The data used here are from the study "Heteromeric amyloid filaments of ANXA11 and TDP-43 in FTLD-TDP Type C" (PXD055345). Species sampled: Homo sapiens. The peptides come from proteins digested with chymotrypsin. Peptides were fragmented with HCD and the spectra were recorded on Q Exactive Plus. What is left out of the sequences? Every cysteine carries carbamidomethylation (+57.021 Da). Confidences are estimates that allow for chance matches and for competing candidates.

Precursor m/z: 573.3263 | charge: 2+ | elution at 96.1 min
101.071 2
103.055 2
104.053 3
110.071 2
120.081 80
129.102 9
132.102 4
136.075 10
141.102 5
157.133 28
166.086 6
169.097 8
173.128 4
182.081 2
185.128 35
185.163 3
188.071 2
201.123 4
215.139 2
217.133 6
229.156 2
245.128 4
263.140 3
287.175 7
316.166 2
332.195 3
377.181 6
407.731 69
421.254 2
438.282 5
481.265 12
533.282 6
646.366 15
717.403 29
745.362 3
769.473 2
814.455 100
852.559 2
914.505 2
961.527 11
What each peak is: 166.09 (y1 +F), 377.18 (y4 +PGG), 533.28 (y5 +R), 646.37 (y6 +L), 717.40 (y7 +A), 814.46 (y8 +P), 407.73 (y8++), 961.53 (y9 +F), 481.27 (y9++), 185.13 (b2 +AL), 332.20 (b3 +F), 769.47 (b7), 157.13 (a2), 141.10 (int PA-CO), 169.10 (int PA), 217.13 (int FP-CO), 245.13 (int FP), 316.17 (int FPA), 438.28 (int PALR), 120.08 (Imm-F)
Candidate: ALFPALRPGGF
Match probability: 99%
Alternative assignments: nothing close
Elemental formula: C56H84N14O12
Precursor mass error: -1.1 ppm
Cleavages seen: 7 of 10
Neutral mass: 1144.638 Da
Specificity: one end was not made by the enzyme
Residues whose order the peaks leave open: A1-L2, P8-G10